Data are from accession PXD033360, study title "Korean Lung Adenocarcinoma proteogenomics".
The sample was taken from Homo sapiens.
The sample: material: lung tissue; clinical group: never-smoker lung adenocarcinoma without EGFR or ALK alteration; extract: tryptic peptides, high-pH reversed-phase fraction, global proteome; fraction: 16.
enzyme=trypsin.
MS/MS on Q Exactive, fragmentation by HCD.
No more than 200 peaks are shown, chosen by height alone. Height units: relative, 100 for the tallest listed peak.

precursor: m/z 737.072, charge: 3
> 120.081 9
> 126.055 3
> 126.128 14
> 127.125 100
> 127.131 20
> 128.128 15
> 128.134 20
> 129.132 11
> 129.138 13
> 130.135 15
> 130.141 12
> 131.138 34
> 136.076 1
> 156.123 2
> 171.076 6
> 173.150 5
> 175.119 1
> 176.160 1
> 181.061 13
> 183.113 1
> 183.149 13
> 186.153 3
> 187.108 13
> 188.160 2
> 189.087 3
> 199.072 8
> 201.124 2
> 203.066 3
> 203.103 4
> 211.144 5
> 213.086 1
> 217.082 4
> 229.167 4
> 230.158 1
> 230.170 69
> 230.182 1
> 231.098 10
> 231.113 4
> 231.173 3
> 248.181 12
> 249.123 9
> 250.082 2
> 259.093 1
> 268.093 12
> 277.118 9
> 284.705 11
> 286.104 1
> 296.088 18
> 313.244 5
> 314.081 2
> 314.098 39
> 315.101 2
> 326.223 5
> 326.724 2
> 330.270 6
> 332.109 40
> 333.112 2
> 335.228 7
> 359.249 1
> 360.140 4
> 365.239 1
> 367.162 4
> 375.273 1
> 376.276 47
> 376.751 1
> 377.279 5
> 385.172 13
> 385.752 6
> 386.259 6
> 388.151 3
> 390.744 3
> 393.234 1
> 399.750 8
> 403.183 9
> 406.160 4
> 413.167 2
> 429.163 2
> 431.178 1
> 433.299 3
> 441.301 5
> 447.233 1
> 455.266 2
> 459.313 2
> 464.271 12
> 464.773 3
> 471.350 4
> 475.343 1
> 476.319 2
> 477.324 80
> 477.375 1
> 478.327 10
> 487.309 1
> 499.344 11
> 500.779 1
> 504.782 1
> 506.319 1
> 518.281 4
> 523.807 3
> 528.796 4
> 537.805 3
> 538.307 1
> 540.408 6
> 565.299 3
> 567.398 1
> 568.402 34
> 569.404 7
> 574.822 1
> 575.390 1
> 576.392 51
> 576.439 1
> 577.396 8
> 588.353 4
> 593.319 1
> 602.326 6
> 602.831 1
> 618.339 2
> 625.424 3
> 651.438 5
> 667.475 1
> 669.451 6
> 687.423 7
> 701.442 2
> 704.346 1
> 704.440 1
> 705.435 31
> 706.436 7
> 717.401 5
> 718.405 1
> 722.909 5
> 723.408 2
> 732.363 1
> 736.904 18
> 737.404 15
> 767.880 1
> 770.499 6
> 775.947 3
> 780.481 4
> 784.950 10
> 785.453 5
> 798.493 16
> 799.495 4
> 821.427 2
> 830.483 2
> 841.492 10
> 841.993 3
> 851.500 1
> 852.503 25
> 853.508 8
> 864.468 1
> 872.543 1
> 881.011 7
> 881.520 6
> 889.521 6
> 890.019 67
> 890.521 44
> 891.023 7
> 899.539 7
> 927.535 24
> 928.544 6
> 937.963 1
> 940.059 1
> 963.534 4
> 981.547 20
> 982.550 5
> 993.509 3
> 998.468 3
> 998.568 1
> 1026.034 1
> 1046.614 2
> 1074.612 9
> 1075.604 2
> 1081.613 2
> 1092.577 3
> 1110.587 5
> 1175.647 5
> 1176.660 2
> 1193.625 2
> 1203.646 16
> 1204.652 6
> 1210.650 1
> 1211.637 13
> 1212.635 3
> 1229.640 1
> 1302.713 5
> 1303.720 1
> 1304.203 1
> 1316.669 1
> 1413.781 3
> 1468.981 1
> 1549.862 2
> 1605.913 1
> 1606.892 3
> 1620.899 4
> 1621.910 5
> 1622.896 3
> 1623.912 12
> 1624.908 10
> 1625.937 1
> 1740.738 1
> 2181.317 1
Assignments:
y1: 376.276
y2: 477.324
y3: 576.392
y4: 705.435
y5: 852.503
y6: 981.547
y7: 1110.587
y8: 1211.637
y9²⁺: 784.950
y10²⁺: 841.492
y11²⁺: 890.019
b2: 217.082
b3: 332.109
b4: 431.178
b7: 998.568
y1-NH3: 359.249
y2-H2O: 459.313
y2-H2O²⁺: 230.158
y4-H2O: 687.423
y6-H2O: 963.534
y7-H2O: 1092.577
y8-H2O: 1193.625
y9-H2O²⁺: 775.947
y11-H2O²⁺: 881.011
b2-H2O: 199.072
b3-H2O: 314.098
b4-H2O: 413.167
b8-H2O: 1081.613
b9-H2O: 1210.650
a2: 189.087
a4: 403.183
VT-H2O internal: 183.113
PL-CO internal: 183.149
VT internal: 201.124
SD internal: 203.066
TE-CO internal: 203.103
PL internal: 211.144
TE-H2O internal: 213.086
TE internal: 231.098
EF-CO internal: 249.123
EE internal: 259.093
EF internal: 277.118
TEE internal: 360.140
EEF-H2O internal: 388.151
EEF internal: 406.160
LK(+229.16) internal: 471.350
PLK(+229.16) internal: 568.402
K(+229.16)TE internal: 588.353
VPLK(+229.16) internal: 667.475
PLK(+229.16)T internal: 669.451
LK(+229.16)TE internal: 701.442
K(+229.16)TEE internal: 717.401
PLK(+229.16)TE internal: 798.493
PLK(+229.16)TEE internal: 927.535
imm F: 120.081
whole tag: 230.170
tag reporter: 126.128
tag reporter: 127.125
tag reporter: 127.131
tag reporter: 128.128
tag reporter: 128.134
tag reporter: 129.132
tag reporter: 129.138
tag reporter: 130.135
tag reporter: 130.141
tag reporter: 131.138
b3-H2O 13C: 315.101
b3 13C: 333.112
y1 13C: 377.279
y2 13C: 478.327
PLK(+229.16) internal 13C: 569.404
y3 13C: 577.396
y4 13C: 706.436
K(+229.16)TEE internal 13C: 718.405
y9²⁺ 13C: 785.453
PLK(+229.16)TE internal 13C: 799.495
y10²⁺ 13C: 841.993
y5 13C: 853.508
y11-H2O²⁺ 13C: 881.520
y11²⁺ 13C: 890.521
y11²⁺ 13C2: 891.023
PLK(+229.16)TEE internal 13C: 928.544
y6 13C: 982.550
y8 13C: 1212.635
Sequence: ESDVPLK(+229.16)TEEFEVTK(+229.16)
Confidence: near certain
Lower-ranked matches: none
Mods: a TMT 6/10/11-plex tag on K7 and a TMT 6/10/11-plex tag on K15
Monoisotopic mass: 2208.1931 Da
Matched intensity: 71%
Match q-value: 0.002